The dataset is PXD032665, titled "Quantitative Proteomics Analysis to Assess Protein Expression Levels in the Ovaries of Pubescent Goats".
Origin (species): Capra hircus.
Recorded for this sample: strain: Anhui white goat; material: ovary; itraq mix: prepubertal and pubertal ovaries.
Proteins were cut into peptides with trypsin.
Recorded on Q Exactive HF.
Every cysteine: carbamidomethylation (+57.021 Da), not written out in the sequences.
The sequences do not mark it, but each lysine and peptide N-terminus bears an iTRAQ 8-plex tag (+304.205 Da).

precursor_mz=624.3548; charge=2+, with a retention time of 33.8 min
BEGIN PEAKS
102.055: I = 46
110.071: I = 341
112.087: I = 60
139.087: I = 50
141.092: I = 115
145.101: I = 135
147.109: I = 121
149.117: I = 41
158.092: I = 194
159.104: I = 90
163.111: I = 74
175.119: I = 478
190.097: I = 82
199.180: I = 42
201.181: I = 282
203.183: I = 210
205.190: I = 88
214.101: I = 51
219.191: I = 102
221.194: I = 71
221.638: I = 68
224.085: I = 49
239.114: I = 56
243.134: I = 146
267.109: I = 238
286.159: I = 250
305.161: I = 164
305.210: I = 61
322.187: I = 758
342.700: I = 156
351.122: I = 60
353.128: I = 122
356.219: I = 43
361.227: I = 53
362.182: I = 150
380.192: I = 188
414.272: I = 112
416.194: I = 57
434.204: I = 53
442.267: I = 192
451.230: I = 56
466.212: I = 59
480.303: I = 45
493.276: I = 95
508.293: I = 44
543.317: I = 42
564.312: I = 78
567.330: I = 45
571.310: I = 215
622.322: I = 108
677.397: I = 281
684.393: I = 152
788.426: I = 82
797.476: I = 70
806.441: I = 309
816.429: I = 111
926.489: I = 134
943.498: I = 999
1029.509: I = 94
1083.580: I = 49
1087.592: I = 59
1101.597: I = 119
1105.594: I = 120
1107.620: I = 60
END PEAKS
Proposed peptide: HELIEFR
P(correct): 0.99
Other candidates: nothing close
Monoisotopic mass: 1246.6977 Da; Precursor error: -2.1 ppm; Bond coverage: 6 of 6; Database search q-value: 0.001; Observed mass: 1246.695 Da; Residues the ladder does not order: none
Matched peaks: imm. E 102.055, imm. H 110.071, imm. R-NH3 112.087, y(1)-NH3 158.092, y(1) 175.119, y(2)-NH3 305.161, cleaved tag 305.210, y(2) 322.187, internal ELI 356.219, a(1) 414.272, y(3)-NH3 434.204, b(1) 442.267, y(3) 451.230, a(2) 543.317, y(4) 564.312, b(2) 571.310, y(5) 677.397, b(3) 684.393, y(6)-H2O 788.426, b(4) 797.476, y(6) 806.441